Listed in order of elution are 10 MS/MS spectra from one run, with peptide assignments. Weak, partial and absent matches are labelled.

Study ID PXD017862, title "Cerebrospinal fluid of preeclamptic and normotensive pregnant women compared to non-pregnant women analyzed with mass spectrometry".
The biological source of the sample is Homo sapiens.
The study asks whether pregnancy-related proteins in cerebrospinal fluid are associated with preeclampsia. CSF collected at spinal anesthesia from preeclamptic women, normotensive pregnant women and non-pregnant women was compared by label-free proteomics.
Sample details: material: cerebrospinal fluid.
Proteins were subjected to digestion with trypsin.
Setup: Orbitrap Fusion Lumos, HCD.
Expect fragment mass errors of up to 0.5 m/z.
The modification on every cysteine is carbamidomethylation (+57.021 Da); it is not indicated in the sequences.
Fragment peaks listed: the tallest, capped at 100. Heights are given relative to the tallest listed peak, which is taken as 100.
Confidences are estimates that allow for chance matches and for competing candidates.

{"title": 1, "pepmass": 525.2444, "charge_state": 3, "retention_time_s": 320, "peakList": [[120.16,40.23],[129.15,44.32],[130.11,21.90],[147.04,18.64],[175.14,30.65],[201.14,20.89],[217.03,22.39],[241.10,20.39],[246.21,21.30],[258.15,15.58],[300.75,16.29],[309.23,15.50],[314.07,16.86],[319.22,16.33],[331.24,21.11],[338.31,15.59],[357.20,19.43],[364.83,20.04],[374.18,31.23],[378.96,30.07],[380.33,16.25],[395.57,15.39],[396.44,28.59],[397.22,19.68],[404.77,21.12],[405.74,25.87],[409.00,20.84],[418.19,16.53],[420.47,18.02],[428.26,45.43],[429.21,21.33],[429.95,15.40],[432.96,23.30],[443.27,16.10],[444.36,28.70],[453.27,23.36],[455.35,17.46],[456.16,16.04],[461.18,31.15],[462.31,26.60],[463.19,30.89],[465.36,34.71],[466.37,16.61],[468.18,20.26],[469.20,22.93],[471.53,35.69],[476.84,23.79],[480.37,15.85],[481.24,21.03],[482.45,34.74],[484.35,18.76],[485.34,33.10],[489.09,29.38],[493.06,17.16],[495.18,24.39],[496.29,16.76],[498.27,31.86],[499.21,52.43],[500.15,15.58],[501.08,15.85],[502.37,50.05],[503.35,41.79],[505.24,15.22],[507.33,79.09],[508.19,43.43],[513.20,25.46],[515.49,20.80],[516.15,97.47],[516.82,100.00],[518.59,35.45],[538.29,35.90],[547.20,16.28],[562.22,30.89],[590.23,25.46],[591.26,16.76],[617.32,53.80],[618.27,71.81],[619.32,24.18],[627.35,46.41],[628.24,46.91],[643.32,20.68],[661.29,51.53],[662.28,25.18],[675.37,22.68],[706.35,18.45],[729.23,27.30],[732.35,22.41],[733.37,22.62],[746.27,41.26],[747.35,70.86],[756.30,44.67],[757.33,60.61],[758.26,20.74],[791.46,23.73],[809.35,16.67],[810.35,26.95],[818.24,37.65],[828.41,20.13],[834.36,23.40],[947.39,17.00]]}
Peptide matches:
#1 ARAEAQEAEDQ[Deamidated]QAR	tentative, 45%
#2 ARAEAQ[Deamidated]EAEDQQAR	doubtful, 20%
#3 ARAEAQEAEDQQ[Deamidated]AR	doubtful, 15%
These differ only in where the modification sits.
Matched peaks for the leading candidate:
y5 618.27
y6 747.35
b5 499.21
b6 627.35
b4 428.26
b7 756.30
y7 818.24
y9++ 538.29
y3 374.18
y1 175.14
b7++ 378.96
y5 13C 619.32
y2 246.21
b5-H2O 481.24
y3-NH3 357.20
y8 947.39
b8-H2O 809.35
b5 13C 500.15

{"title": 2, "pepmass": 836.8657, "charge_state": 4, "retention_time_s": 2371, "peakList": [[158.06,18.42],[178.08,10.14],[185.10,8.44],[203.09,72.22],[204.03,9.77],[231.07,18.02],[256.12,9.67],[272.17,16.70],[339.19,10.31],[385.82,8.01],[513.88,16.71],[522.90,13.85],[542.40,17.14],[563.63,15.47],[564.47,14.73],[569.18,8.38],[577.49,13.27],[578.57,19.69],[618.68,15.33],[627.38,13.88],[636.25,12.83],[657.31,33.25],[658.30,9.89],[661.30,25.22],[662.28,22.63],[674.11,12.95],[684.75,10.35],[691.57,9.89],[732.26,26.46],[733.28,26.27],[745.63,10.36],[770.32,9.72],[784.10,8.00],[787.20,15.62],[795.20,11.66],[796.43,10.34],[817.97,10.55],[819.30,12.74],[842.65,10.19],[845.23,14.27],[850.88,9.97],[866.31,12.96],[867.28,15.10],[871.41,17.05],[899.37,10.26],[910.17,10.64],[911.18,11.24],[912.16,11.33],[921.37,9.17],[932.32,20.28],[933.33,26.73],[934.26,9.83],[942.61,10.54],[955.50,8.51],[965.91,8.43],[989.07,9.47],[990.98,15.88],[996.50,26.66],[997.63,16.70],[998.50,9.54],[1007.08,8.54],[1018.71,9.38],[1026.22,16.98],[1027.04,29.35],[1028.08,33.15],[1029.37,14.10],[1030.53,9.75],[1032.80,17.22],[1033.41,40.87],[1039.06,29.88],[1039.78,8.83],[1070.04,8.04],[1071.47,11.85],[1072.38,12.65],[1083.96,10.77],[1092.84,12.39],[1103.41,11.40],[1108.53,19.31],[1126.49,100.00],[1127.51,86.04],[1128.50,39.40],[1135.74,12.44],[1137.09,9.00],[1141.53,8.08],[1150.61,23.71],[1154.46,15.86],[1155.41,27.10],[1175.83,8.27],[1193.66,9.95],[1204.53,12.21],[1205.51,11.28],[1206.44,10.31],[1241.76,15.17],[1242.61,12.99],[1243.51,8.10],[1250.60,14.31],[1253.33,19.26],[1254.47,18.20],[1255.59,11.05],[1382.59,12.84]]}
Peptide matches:
#1 MVQEQ[Deamidated]CCHSQLEELHCATGISLANEQDR	doubtful, 35%
#2 MVQ[Deamidated]EQCCHSQLEELHCATGISLANEQDR	doubtful, 25%
#3 MVQEQCCHSQLEELHCATGISLANEQ[Deamidated]DR	doubtful, 10%
#4 MVQEQCCHSQ[Deamidated]LEELHCATGISLANEQDR	doubtful, 5%
These differ only in where the modification sits.
Matched peaks for the leading candidate:
a2 203.09
y6 732.26
y5 661.30
b19++ 1150.61
y8 932.32
y1-NH3 158.06
b2 231.07
b21++ 1250.60
y7 845.23
y21++ 1204.53
b17++ 1071.47

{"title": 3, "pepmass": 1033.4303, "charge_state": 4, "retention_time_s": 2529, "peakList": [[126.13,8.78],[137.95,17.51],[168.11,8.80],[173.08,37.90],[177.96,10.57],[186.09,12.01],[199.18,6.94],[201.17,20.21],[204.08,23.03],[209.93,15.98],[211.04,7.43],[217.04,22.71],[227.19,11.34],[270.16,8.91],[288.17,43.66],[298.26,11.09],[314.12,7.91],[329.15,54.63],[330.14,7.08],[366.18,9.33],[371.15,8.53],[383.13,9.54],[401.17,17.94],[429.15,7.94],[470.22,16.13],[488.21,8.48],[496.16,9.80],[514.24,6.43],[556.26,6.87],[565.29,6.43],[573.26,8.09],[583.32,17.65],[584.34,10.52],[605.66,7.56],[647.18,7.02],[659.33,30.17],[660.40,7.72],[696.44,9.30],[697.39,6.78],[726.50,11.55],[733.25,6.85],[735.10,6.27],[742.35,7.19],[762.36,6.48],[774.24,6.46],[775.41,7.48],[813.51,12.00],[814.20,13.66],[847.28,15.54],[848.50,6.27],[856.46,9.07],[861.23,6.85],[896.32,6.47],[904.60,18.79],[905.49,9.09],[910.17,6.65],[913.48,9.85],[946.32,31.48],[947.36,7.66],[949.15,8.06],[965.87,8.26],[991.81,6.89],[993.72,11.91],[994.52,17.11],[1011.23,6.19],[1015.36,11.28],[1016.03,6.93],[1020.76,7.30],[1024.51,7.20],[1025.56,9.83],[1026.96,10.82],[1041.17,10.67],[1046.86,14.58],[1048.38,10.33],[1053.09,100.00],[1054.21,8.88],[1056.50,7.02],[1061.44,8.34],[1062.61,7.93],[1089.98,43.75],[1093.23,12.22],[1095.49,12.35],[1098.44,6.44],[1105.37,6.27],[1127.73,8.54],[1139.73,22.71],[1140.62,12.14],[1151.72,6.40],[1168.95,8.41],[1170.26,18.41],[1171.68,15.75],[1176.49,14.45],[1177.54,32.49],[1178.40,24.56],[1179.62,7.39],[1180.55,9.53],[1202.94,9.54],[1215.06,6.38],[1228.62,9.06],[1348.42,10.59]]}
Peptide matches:
#1 TVSEALLMEPTDDGNTTPRNHGVDDDGDDDGDDGGTDGPR with an M+2 precursor	doubtful, 35%
#2 TVSEALLMEPTDDGN[Deamidated]TTPRNHGVDDDGDDDGDDGGTDGPR with an M+1 precursor	doubtful, 30%
#3 TVSEALLMEPTDDGNTTPRN[Deamidated]HGVDDDGDDDGDDGGTDGPR with an M+1 precursor	doubtful, 20%
A deamidated peptide is hard to tell from a heavier isotope of the unmodified one.
Matched peaks for the leading candidate:
y3 329.15
b3 288.17
a2 173.08
y23++ 1177.54
y10 946.32
y7 659.33
b2 201.17
b6-H2O 583.32
b5-H2O 470.22
y12 1176.49
y14 1348.42
b7-H2O 696.44
b3-H2O 270.16
b5 488.21
y11 1061.44
y7 13C 660.40
y10 13C 947.36

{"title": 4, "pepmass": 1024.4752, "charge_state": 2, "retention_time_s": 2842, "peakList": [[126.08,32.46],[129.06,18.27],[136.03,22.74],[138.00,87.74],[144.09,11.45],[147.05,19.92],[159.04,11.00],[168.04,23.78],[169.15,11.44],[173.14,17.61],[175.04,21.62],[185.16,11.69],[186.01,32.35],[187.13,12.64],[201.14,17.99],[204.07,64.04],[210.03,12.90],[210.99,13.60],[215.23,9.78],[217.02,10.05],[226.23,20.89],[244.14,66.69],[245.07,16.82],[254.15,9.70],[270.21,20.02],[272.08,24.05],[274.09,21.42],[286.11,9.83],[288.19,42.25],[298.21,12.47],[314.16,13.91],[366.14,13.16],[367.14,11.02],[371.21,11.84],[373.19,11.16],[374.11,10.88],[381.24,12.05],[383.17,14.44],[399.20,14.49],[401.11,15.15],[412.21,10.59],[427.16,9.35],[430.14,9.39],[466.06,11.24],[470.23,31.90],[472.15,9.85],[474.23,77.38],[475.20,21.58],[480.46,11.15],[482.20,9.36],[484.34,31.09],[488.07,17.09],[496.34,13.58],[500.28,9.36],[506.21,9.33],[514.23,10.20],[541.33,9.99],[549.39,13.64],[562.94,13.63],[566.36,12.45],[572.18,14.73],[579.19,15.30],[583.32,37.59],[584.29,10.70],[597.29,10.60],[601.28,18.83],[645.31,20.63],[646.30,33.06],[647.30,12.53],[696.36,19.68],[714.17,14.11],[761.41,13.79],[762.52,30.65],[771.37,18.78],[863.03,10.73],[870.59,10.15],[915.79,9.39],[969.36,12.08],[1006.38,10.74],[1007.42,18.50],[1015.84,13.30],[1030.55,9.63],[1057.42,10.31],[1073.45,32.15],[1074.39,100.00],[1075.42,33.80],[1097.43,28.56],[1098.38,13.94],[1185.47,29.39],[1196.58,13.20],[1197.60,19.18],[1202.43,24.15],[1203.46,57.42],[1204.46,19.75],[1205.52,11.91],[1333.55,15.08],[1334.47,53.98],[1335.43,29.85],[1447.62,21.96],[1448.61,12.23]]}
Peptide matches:
#1 TVSEALLMEPTDDGN[Deamidated]TTPR	fairly confident, 95%
Matched peaks:
y10 1074.39
y4 474.23
y11 1203.46
y12 1334.47
b3 288.19
b6-H2O 583.32
y10 13C 1075.42
y6 646.30
b5-H2O 470.23
y12 13C 1335.43
y11-H2O 1185.47
y2 272.08
y13 1447.62
y1 175.04
y4 13C 475.20
y11 13C 1204.46
b7-H2O 696.36
b6 601.28
b2 201.14
a2 173.14
b5 488.07
y5-NH3 572.18
b4-H2O 399.20
y7 761.41
y6 13C 647.30
y13 13C 1448.61
y3 373.19
b6-H2O 13C 584.29
y10-NH3 1057.42
y2-H2O 254.15

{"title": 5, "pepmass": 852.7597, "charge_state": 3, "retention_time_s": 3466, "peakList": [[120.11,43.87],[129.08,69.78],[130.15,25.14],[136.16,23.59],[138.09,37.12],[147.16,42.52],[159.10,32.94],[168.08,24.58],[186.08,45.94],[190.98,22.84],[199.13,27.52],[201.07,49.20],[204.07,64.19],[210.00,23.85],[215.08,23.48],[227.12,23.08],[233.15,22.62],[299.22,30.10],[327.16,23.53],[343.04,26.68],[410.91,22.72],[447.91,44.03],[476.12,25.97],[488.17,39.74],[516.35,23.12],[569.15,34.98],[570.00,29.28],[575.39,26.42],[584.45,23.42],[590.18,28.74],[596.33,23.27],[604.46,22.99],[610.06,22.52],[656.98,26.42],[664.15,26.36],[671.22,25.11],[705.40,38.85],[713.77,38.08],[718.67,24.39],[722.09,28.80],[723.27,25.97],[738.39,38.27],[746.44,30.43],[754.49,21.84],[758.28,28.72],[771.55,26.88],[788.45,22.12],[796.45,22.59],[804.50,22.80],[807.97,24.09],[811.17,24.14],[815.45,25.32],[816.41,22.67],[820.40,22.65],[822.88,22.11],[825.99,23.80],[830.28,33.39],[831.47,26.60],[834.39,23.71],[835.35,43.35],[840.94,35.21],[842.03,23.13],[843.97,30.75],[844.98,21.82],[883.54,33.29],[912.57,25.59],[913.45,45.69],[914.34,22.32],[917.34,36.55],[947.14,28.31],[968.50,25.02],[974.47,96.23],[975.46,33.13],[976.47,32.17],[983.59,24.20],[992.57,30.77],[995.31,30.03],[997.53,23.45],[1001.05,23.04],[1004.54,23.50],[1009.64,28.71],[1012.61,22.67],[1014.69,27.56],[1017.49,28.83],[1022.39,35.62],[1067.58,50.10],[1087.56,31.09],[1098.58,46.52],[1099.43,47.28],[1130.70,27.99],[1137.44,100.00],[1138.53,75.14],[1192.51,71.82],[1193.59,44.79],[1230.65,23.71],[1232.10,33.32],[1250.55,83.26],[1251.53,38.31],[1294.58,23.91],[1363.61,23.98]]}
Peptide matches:
#1 AAIVHNVDSDDLISMGSNDIEVLK with an M+1 precursor	fairly confident, 90%
Matched peaks:
b11 1137.44
y9 974.47
b12 1250.55
b11 13C 1138.53
y11 1192.51
y1-H2O 129.08
b21++ 1099.43
y11 13C 1193.59
y1 147.16
y4 488.17
b7 705.40
b12 13C 1251.53
y8 917.34
b10 1022.39
b11++ 569.15
y7 830.28
b13 1363.61
a4 327.16
b8++ 410.91
b8 820.40

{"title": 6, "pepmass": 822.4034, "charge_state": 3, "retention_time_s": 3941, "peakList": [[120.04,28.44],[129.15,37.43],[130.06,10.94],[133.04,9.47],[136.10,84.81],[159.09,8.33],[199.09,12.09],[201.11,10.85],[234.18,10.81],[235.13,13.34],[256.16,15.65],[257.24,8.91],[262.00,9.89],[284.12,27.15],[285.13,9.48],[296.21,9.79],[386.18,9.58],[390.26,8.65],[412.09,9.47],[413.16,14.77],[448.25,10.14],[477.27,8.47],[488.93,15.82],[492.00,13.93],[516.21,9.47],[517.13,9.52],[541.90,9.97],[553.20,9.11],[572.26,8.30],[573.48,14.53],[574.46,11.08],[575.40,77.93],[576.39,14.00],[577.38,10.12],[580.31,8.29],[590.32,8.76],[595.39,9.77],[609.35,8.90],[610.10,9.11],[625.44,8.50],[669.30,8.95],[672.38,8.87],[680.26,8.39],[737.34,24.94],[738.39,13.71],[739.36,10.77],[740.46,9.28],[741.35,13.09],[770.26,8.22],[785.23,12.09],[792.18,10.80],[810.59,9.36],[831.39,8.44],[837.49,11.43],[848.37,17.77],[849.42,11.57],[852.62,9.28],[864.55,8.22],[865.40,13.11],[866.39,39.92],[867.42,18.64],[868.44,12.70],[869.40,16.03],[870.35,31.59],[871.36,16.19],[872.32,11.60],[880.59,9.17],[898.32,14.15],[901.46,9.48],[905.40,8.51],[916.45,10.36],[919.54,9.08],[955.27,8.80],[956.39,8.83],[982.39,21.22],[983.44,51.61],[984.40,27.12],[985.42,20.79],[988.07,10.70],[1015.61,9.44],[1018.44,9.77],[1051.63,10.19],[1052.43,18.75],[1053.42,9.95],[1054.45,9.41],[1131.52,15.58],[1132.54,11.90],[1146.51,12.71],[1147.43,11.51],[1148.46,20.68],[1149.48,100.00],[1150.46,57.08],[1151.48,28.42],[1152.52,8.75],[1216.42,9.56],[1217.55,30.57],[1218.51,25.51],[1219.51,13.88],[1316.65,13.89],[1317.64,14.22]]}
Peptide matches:
#1 KAFCSFQ[Deamidated]IYAVPWQ[Deamidated]GTMTLSK	fairly confident, 95%
Matched peaks:
y10 1149.48
imm. Y 136.10
y10++ 575.40
y10 13C 1150.46
b8 983.44
y8 866.39
y1-H2O 129.15
b7 870.35
b10 1217.55
imm. F 120.04
b8 13C 984.40
b10 13C 1218.51
y7 737.34
y9 1052.43
y8 13C 867.42
y8-H2O 848.37
b7 13C 871.36
b11 13C 1317.64
b11 1316.65
y7 13C 738.39
b14++ 865.40
b6 741.35
b9 1146.51
y8-H2O 13C 849.42
b9 13C 1147.43
y2 234.18
y4 448.25
y9 13C 1053.42
b10++ 609.35
y6 680.26
imm. W 159.09

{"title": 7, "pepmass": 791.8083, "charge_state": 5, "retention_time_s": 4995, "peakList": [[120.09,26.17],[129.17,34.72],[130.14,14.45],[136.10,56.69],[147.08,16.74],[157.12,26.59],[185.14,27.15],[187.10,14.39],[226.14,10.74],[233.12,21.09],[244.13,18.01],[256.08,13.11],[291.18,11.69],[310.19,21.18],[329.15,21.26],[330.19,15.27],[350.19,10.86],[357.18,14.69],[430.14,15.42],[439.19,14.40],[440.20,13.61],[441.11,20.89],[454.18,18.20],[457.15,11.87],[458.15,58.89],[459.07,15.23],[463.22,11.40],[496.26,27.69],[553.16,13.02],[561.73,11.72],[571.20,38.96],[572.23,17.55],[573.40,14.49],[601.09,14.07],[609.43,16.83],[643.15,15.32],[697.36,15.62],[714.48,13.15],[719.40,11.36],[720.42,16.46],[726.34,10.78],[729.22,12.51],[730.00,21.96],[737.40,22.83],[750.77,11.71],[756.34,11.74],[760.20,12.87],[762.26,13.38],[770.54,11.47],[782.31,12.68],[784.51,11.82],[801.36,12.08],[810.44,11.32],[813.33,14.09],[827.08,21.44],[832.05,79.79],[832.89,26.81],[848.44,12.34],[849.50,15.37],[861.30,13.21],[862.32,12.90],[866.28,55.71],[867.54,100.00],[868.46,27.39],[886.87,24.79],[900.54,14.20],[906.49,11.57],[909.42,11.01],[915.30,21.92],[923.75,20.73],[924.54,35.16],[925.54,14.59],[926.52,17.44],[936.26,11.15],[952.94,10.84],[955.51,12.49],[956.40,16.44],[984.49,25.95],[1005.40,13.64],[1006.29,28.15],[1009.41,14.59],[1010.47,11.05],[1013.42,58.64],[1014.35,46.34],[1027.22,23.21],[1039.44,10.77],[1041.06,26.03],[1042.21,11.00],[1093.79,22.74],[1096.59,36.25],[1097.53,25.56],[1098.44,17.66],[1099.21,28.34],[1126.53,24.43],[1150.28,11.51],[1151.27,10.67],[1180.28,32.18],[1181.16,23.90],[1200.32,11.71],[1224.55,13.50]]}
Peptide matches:
#1 AIAANEADAVTLDAGLVYDAYLAPNNLKPVVAEFYGSK with an M+1 precursor	fairly confident, 85%
Matched peaks:
y16++ 867.54
y15++ 832.05
imm. Y 136.10
y10 1096.59
y1-H2O 129.17
y21++ 1180.28
b2 185.14
a2 157.12
imm. F 120.09
y19++ 1041.06
y10 13C 1097.53
b5 441.11
y4 454.18
b10 926.52
y1 147.08
y8 900.54
y11 1224.55
b3 256.08
y7 801.36
b8 756.34
y3 291.18
b10-NH3 909.42

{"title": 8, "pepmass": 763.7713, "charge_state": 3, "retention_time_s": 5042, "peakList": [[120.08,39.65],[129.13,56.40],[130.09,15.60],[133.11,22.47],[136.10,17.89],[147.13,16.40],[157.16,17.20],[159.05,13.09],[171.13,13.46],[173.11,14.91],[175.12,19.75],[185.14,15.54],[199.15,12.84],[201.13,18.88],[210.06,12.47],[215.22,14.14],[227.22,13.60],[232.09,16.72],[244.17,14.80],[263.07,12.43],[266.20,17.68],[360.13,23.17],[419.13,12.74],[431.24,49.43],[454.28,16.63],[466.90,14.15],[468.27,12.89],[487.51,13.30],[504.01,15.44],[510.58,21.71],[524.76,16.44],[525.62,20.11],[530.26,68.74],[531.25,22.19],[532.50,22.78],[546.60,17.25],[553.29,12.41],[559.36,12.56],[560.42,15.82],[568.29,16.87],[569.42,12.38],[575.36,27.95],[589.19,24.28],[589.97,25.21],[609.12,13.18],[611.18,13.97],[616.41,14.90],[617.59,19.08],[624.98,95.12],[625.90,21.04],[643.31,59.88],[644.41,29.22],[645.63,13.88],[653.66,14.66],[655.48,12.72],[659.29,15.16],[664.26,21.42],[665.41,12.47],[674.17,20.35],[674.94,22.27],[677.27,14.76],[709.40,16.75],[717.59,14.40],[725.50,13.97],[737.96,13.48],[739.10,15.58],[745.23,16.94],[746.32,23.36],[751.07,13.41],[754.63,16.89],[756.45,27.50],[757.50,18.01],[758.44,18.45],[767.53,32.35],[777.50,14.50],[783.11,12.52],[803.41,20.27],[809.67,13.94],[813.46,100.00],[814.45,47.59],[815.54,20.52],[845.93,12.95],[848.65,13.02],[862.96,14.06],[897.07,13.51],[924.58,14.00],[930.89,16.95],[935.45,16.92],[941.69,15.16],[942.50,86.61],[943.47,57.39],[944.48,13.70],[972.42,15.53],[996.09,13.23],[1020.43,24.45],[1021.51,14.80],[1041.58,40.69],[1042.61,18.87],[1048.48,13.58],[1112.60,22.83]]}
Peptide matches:
#1 LDAHKVLSALQ[Deamidated]AVQ[Deamidated]GLLVAQGR	fairly confident, 95%
Matched peaks:
y8 813.46
b12++ 624.98
y9 942.50
y5 530.26
y6 643.31
y9 13C 943.47
y4 431.24
y8 13C 814.45
y10 1041.58
b15++ 767.53
y6 13C 644.41
y7 756.45
y3 360.13
y11 1112.60
y5 13C 531.25
b6 or y19+++ 664.26
y1 175.12
a2 201.13
y10 13C 1042.61
b9 935.45
y2 232.09
b10++ 524.76
b14++ 739.10
b7 777.50
y17++ 862.96
b9++ 468.27
b4-H2O 419.13

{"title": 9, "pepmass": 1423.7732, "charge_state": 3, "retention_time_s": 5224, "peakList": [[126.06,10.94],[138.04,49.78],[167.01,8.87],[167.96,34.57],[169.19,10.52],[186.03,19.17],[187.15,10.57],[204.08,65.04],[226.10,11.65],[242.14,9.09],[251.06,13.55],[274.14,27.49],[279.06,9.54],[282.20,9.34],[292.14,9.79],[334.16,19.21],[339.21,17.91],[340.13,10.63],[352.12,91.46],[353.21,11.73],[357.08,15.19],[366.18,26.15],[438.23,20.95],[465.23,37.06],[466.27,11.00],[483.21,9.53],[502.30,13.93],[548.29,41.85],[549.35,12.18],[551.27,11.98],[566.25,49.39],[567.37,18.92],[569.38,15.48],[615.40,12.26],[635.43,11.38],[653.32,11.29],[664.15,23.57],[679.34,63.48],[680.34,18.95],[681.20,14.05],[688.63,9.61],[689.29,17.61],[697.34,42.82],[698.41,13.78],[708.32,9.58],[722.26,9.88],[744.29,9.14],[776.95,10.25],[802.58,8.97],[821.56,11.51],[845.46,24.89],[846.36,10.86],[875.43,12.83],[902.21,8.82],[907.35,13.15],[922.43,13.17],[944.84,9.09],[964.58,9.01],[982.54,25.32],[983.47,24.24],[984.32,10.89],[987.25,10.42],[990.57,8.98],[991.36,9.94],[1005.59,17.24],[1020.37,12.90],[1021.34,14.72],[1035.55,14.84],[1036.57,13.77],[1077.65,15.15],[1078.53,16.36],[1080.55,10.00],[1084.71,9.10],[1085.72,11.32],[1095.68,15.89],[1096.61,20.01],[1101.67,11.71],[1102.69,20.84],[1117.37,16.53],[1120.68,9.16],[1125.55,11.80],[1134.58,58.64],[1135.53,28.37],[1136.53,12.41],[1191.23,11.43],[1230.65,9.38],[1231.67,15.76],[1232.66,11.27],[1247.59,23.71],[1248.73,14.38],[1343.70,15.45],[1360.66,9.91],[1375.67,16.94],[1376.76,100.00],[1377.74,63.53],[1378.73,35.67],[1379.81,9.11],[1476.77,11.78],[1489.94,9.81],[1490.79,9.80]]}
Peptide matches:
#1 TIHLTMPQLVLQGSYDLQDLLAQAELPAILHTELNLQK with an M+1 precursor	fairly confident, 90%
Matched peaks:
y12 1376.76
b3 352.12
y12 13C 1377.74
b6-H2O 679.34
b10 1134.58
y2++ 138.04
b5 566.25
b6 697.34
b5-H2O or y9++ 548.29
b4 465.23
b10 13C 1135.53
y8 982.54
y7 845.46
b11 1247.59
b3-H2O 334.16
b6-H2O 13C 680.34
b5 13C 567.37
b12 or y24++ 1375.67
y9-NH3 or y29+++ 1078.53
y9 1095.68
b19++ or y9-H2O 1077.65
b9 1035.55
b11 13C 1248.73
y4 502.30
b6 13C 698.41
b8 922.43
y5 615.40
b3 13C 353.21
b4 13C 466.27
y7 13C 846.36
y13 1489.94
y13 13C 1490.79
b11-NH3 1230.65
y6 744.29

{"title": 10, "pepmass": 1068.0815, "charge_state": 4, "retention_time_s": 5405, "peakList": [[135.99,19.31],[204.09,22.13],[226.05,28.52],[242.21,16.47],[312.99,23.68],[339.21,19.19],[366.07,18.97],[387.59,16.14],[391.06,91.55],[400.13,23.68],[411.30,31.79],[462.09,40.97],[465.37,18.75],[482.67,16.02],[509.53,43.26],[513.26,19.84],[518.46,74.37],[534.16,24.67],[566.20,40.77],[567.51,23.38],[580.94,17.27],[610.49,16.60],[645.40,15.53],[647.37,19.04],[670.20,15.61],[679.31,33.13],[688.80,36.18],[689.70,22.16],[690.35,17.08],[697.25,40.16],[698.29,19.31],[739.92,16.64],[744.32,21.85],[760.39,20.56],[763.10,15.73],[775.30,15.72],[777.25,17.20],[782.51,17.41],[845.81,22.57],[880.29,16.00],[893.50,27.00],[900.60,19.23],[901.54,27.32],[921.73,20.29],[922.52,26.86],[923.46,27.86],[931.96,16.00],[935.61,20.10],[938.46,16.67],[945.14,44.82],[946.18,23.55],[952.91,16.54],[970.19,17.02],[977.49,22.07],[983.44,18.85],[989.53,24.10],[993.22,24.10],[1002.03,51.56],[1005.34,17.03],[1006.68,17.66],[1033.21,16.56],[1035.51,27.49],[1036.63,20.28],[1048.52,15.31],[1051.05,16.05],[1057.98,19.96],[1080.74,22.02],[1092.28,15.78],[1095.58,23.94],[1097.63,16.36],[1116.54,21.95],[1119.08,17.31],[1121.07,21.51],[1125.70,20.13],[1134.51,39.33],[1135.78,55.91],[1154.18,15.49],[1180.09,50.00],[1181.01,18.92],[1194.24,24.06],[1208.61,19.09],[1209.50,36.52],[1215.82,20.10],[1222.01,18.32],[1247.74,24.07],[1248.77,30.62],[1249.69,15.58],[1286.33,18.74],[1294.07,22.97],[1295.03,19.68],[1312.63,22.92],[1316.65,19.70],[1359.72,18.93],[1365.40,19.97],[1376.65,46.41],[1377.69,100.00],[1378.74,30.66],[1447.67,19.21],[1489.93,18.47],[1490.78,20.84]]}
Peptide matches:
#1 TIHLTMPQLVLQGSYDLQDLLAQAELPAILHTELNLQK with an M+1 precursor	leaning, 80%
#2 TIHLTMPQLVLQGSYDLQ[Deamidated]DLLAQAELPAILHTELNLQK	doubtful, 5%
Matched peaks for the leading candidate:
b9++ 518.46
y21++ 1180.09
y12 1376.65
y17++ 945.14
b8++ 462.09
b5 566.20
b6 697.25
b10 1134.51
y12++ or b12++ 688.80
b6-H2O or b12-H2O++ 679.31
b9 1035.51
b8 922.52
b11 1247.74
y9 1095.58
y23++ 1294.07
y6 744.32
b14++ 760.39
b9 13C 1036.63
y19++ 1057.98
b24-H2O++ 1316.65
imm. Y 135.99
b6 13C 698.29
y26++ 1447.67
y10 1208.61